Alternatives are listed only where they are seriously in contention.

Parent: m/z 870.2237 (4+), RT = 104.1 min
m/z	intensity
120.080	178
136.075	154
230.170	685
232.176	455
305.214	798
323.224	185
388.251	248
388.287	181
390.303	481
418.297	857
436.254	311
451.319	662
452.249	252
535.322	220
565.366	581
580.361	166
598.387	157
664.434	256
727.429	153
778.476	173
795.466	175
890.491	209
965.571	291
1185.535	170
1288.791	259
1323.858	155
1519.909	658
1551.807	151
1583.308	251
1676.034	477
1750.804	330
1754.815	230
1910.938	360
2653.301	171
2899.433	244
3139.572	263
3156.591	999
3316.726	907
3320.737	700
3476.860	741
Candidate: (+304.21)-IFVGGIK(+304.21)EDTEEYNLRDYFEK(+304.21)
Assignment confidence: high, 99%
Elemental formula: C141[13C]21H248N30[15N]6O47; Precursor error: +0.2 ppm; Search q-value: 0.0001; Neutral mass: 3476.866 Da
Peaks accounted for: 120.080 imm F, 136.075 imm Y, 305.214 cleaved tag, 390.303 a1, 418.297 b1, 451.319 y1, 565.366 b2, 580.361 y2, 664.434 b3, 727.429 y3, 778.476 b5, 890.491 y4, 1323.858 b7, 1551.807 y9, 1910.938 y12

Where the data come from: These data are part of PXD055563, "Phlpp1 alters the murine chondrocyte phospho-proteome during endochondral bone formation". Sampled organism(s): Mus musculus. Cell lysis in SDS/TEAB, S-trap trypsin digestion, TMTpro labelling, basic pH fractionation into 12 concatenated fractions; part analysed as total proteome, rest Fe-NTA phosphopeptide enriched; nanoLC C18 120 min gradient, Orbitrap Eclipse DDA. Conditions of this sample: material: chondrocytes; extract: total protein (unenriched); fraction: 11. The protein sample was treated with trypsin for digestion.